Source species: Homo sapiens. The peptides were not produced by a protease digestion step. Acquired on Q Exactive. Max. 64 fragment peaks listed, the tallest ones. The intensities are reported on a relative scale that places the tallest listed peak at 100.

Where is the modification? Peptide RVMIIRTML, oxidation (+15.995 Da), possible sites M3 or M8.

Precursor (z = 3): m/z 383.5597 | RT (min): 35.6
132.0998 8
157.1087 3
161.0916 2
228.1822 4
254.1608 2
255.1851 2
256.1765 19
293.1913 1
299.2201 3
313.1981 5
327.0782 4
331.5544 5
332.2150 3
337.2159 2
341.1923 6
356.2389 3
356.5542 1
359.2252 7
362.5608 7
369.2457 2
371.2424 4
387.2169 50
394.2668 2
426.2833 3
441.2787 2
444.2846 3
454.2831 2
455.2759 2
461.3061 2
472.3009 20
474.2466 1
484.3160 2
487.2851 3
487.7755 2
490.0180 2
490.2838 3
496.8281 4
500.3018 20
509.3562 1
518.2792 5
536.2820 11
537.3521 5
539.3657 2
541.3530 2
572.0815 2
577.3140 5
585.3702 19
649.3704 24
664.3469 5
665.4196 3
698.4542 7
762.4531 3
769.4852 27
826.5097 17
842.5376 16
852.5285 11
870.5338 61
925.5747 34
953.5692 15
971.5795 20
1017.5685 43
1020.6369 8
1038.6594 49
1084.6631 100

When tested against b3 at 387.2169, b6 at 769.4852 and b7 at 870.5338, the placement at M8 holds and the placement at M3 does not. The peptide is RVMIIRTM[Oxidation]L; the site is M8.

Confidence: 0.99
Peak labels: y1 at 132.0998, y4 at 536.2820, y5 at 649.3704, y6 at 762.4531, b2 at 256.1765, b3 at 387.2169, b4 at 500.3018, b6 at 769.4852, b7 at 870.5338, b8 at 1017.5685, y4-H2O at 518.2792, y5-CH4SO at 585.3702, y6-CH4SO at 698.4542, y8-H2O²⁺ at 487.7755, b7-H2O at 852.5285, b8-CH4SO at 953.5692, a2 at 228.1822, a3 at 359.2252, a7 at 842.5376, IRT internal at 371.2424